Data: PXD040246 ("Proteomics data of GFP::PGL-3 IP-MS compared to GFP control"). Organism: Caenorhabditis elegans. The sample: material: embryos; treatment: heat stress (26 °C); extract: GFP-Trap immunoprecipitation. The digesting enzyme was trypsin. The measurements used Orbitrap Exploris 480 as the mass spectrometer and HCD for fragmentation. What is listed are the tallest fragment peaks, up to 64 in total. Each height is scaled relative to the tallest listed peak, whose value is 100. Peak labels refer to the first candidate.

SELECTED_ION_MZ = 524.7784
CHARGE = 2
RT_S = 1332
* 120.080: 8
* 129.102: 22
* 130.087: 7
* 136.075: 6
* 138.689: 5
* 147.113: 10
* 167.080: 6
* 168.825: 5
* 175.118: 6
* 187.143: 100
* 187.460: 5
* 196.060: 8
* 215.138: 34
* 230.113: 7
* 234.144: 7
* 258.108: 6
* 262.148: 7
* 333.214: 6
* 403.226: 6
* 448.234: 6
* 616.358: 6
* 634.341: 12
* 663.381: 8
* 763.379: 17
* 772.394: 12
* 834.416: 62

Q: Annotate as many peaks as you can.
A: 147.113 is y1, 234.144 is y2, 333.214 is y3, 448.234 is y4, 634.341 is y6, 763.379 is y7, 834.416 is y8, 215.138 is b2, 129.102 is y1-H2O, 130.087 is y1-NH3, 187.143 is a2

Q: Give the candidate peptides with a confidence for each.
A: TLAESVDVSK (prob. 0.99)

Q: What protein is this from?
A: EF-hand domain-containing protein (efhd-1, Q9U2A6), residues 622 to 631.

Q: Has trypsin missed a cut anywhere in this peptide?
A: Zero missed sites.